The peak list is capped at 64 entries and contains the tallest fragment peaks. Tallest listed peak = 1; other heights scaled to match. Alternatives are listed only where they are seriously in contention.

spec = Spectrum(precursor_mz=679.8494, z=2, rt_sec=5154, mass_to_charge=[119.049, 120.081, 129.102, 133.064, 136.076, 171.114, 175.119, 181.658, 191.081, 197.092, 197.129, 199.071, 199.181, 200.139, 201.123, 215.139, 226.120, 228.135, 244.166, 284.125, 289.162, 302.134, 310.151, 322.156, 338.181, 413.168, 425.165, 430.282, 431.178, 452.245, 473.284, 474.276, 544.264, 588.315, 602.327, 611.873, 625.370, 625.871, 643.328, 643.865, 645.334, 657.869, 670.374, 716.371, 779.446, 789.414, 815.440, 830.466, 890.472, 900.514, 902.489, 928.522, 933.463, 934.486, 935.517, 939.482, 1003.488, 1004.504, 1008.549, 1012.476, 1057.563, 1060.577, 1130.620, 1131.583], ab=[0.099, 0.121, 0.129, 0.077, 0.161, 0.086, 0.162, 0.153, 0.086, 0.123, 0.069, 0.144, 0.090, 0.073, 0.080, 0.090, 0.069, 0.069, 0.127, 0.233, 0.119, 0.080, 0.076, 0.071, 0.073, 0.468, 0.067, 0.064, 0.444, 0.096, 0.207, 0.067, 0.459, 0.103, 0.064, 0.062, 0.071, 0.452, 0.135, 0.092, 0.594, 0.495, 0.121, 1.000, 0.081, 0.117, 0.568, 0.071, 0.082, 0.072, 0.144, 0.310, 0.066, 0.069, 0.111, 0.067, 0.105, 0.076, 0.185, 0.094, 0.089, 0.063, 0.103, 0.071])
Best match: [Acetyl]-TASELVAGDLAGGR
Assignment confidence: firm
Runners-up: none in contention
Molecular formula: C56H95N17O22
Theoretical neutral mass: 1357.6838 Da
Error: +0.4 ppm
Explained intensity: 51%
Backbone bonds with an ion: 9 of 13
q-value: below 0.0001
Protein's organism: Mycobacterium tuberculosis
Ions assigned:
171.114 → int(VA)
175.119 → y1+
197.092 → b2-H2O+
228.135 → int(VAG)
284.125 → b3-H2O+
289.162 → y3+
302.134 → b3+
413.168 → b4-H2O+
431.178 → b4+
473.284 → y5+
544.264 → b5+
588.315 → y6+
643.328 → b6+
645.334 → y7+
716.371 → y8+
815.440 → y9+
928.522 → y10+
1057.563 → y11+

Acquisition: Sample: Mycobacterium tuberculosis H37Rv. The peptides result from digestion with trypsin. Mass spectrometer used: Orbitrap Eclipse.